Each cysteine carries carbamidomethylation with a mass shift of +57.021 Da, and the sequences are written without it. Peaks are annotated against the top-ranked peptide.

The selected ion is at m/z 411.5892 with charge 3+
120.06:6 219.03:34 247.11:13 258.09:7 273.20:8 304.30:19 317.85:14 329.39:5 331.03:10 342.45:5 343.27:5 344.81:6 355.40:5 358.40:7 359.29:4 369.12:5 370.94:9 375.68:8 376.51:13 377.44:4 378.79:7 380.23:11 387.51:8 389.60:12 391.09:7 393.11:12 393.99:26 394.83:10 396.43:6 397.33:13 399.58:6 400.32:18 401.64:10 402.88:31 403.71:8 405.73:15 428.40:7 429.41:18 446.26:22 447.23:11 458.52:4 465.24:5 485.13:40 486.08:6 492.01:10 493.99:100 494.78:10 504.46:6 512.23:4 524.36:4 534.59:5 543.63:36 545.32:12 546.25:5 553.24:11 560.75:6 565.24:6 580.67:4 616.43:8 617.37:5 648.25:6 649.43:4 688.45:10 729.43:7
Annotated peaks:
| m/z | ion |
|---|---|
| 446.26 | y4 |
| 545.32 | y5 +V |
| 273.20 | y5^2+ |
| 616.43 | y6 +A |
| 729.43 | y7 +L |
| 429.41 | y8^2+ +K |
| 493.99 | y9^2+ +E |
| 247.11 | b2 +FV |
| 688.45 | b6 |
| 344.81 | b6^2+ |
| 219.03 | a2 |
| 543.63 | y10^2+ or b10^2+ |
| 405.73 | precursor-H2O^3+ |
| 546.25 | y5 isotope |
What it could be:
1) FVEKLAVGKNK | near certain
Chemical formula: C57H97N15O15; Calculated monoisotopic mass: 1231.7289 Da; Mass error: +13.7 ppm; Bonds covered: 6 of 10; Neutral mass: 1231.746 Da; Residues the ladder does not order: F1-V2, G8-K11

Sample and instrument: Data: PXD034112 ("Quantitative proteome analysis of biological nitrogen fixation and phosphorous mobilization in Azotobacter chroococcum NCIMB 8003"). Experimental condition: organism: Azotobacter chroococcum; strain: NCIMB 8003; material: cells. The digesting enzyme was trypsin. Instrument = Orbitrap Fusion; fragmentation = CID. Fragment masses are of low resolution, good to about 0.5 m/z.